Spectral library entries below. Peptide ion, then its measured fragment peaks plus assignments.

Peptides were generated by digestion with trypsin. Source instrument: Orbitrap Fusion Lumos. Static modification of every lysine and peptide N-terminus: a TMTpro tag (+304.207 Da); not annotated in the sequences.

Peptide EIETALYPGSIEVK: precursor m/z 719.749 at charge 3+
136.075 <35> = imm. Y | 155.081 <10> = internal PG | 201.123 <2> = internal SI | 214.118 <3> | 224.102 <14> = internal PGS-H2O
226.818 <24> | 226.834 <3> | 230.170 <8> | 242.113 <20> = internal PGS | 243.133 <3> = internal IE
305.214 <6> = cleaved tag | 309.191 <7> | 327.202 <11> | 337.186 <10> | 353.145 <4>
355.197 <8> = internal PGSI | 380.213 <31> | 388.288 <3> | 389.219 <15> | 415.732 <27>
424.739 <6> | 434.256 <18> = b1 | 451.319 <77> = y1 | 456.245 <3> | 466.228 <4>
481.278 <3> | 484.239 <14> = internal PGSIE | 517.313 <33> = y7 2+ | 533.325 <8> | 547.340 <18> = b2
550.387 <49> = y2 | 583.307 <6> = internal PGSIEV | 598.845 <4> = y8 2+ | 621.424 <2> | 630.843 <2>
648.385 <3> = a3 | 661.418 <11> = y3-H2O | 676.383 <24> = b3 | 679.430 <54> = y3 | 733.405 <3>
759.418 <20> = b4-H2O | 777.430 <31> = b4 | 792.514 <12> = y4 | 804.446 <4> | 812.945 <7>
813.446 <7> | 820.473 <8> = a5 | 830.456 <12> = b5-H2O | 848.467 <100> = b5 | 879.550 <10> = y5
933.557 <8> = a6 | 936.566 <11> = y6 | 943.534 <3> = b6-H2O | 961.550 <87> = b6 | 999.036 <5>
1001.040 <3> | 1002.049 <4> | 1015.616 <3> = y7-H2O | 1033.619 <41> = y7 | 1096.612 <7> = a7
1124.614 <25> = b7 | 1283.709 <3> | 1464.751 <2> | 1467.762 <2>
Est. probability: 99%

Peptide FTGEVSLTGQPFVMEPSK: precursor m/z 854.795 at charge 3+
159.076 <2> = internal TG | 176.102 <2> | 217.133 <13> = internal PF-CO | 219.149 <2> | 226.818 <5>
230.170 <3> | 245.128 <26> = internal PF | 261.090 <2> = internal ME | 284.160 <2> = internal SLT-H2O | 287.134 <6> = internal TGQ
302.171 <2> = internal SLT | 305.214 <3> = cleaved tag | 316.201 <3> | 318.205 <6> = y3 2+ | 344.196 <19> = internal PFV
370.201 <3> | 385.187 <2> | 388.287 <2> | 419.735 <5> | 427.234 <2>
451.320 <13> = y1 | 452.284 <8> = b1 | 454.245 <14> | 463.251 <10> | 475.237 <4> = internal PFVM
510.788 <6> | 538.352 <12> = y2 | 553.330 <6> = b2 | 561.311 <3> | 570.317 <11>
576.281 <2> | 589.822 <3> | 598.835 <2> | 604.279 <5> = internal PFVME | 610.351 <5> = b3
617.393 <2> = y3-H2O | 634.402 <4> | 635.404 <100> = y3 | 653.850 <3> | 711.393 <5>
711.883 <4> | 738.394 <1> | 739.394 <29> = b4 | 746.435 <9> = y4-H2O | 764.447 <14> = y4
810.467 <3> = a5 | 838.462 <25> = b5 | 877.475 <2> = y5-H2O | 895.487 <23> = y5 | 907.483 <17> = b6-H2O
925.494 <25> = b6 | 994.556 <7> = y6 | 1010.586 <2> = a7 | 1020.568 <8> = b7-H2O | 1038.578 <13> = b7
1121.616 <2> = b8-H2O | 1139.625 <9> = b8 | 1178.642 <2> = b9-H2O | 1196.648 <6> = b9 | 1213.673 <8>
1238.676 <10> = y8 | 1296.711 <4> = a10 | 1306.696 <2> = b10-H2O | 1324.705 <21> = b10
Est. probability: 99%

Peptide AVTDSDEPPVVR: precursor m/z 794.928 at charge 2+
175.119 <9> = y1 | 206.021 <1> | 226.814 <7> | 226.830 <8> | 230.170 <5>
233.187 <2> | 238.927 <1> | 257.161 <1> = y2-NH3 | 274.186 <2> = y2 | 294.181 <3> = internal PPV
305.214 <3> = cleaved tag | 348.256 <4> = a1 | 365.256 <1> | 376.251 <17> = b1 | 393.250 <1> = internal PPVV
410.279 <1> | 411.258 <1> | 415.386 <1> | 418.298 <2> | 419.302 <2>
447.326 <2> = a2 | 453.283 <2> = y4-NH3 | 470.308 <1> = y4 | 475.320 <13> = b2 | 507.329 <5>
550.335 <12> = y5-NH3 | 567.361 <100> = y5 | 576.368 <5> = b3 | 608.804 <1> | 616.252 <1>
678.393 <4> = y6-H2O | 679.378 <1> = y6-NH3 | 691.395 <16> = b4 | 696.403 <45> = y6 | 745.151 <2>
772.912 <2> | 778.433 <2> = b5 | 785.925 <5> = parent-H2O 2+ | 810.987 <1> | 811.428 <2> = y7
875.445 <2> = b6-H2O | 893.453 <27> = b6 | 898.461 <30> = y8 | 905.656 <1> | 994.502 <4> = a7
1013.486 <5> = y9 | 1022.495 <33> = b7 | 1114.538 <9> = y10 | 1155.937 <2> | 1213.604 <11> = y11
1284.646 <3> | 1315.677 <1> = b10 | 1341.668 <2> | 1357.673 <3> | 1359.686 <5>
1389.705 <2> | 1411.688 <4> | 1416.710 <7> | 1427.712 <20> | 1429.715 <30>
1431.724 <7> | 1433.732 <73>
Est. probability: 99%